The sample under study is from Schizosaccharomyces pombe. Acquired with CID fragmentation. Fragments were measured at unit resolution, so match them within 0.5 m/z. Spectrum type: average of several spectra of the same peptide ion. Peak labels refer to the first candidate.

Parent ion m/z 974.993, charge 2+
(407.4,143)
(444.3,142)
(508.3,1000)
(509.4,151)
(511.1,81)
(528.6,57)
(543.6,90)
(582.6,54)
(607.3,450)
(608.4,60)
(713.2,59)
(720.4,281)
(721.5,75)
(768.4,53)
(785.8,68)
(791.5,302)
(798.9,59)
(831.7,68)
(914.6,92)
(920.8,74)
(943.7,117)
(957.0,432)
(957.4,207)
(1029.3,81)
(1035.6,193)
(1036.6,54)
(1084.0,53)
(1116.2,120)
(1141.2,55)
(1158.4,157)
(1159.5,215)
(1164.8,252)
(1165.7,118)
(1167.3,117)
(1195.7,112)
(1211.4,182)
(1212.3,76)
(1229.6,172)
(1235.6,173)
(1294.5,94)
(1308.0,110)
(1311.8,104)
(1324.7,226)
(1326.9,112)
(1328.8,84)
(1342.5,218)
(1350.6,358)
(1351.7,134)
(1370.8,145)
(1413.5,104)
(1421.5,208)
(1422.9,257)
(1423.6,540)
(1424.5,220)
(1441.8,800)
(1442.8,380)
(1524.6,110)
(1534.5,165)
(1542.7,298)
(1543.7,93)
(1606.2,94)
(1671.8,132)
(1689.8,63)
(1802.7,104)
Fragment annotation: 407.4 y3, 508.3 y4, 509.4 y4 13C, 582.6 y10²⁺, 607.3 y5, 608.4 y5 13C, 720.4 y6, 721.5 y6 13C, 791.5 y7, 914.6 b9, 1029.3 b10, 1035.6 y9, 1036.6 y9 13C, 1158.4 b11, 1164.8 y10, 1165.7 y10 13C, 1211.4 b12-H2O, 1212.3 b12-H2O 13C, 1229.6 b12, 1235.6 y11, 1324.7 b13-H2O, 1342.5 b13, 1350.6 y12, 1351.7 y12 13C, 1421.5 y13, 1423.6 b14-H2O, 1424.5 b14-H2O 13C, 1441.8 b14, 1442.8 b14 13C, 1524.6 b15-H2O, 1534.5 y14, 1542.7 b15, 1543.7 b15 13C, 1671.8 b16-H2O, 1689.8 b16, 1802.7 b17
Best hit: ETIALADAEDEALVTM[+15.9949]LK
Confidence: confident, 99%
Lower-ranked matches: nothing close
Theoretical neutral mass: 1947.9711 Da | Protein's organism: Schizosaccharomyces pombe